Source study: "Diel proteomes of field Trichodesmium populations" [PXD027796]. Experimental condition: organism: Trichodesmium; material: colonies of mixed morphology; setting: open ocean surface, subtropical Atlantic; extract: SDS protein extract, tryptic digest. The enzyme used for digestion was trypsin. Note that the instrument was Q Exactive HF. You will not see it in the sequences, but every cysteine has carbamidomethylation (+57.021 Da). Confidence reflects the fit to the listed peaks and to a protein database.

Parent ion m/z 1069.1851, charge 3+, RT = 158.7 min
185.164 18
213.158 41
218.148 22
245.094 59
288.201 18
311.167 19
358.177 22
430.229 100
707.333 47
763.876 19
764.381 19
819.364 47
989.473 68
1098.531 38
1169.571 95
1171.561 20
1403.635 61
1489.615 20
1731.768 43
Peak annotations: {"218.148": "y2+", "430.229": "y4+", "819.364": "y7+", "989.473": "y9+", "1403.635": "y13+", "213.158": "b2+", "1098.531": "b10+", "1169.571": "b11+", "707.333": "b13++", "763.876": "b14++", "185.164": "a2+", "245.094": "internal PM(ox)", "358.177": "internal PM(ox)L", "764.381": "b14++ isotope"}
Candidate: IVIGEGERDEAPM(ox)LYIGEEVGICTQPDAK
How sure: very likely, 90%
Precursor error: +0.5 ppm; Intensity explained: 85%; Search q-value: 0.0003; Neutral mass: 3204.533 Da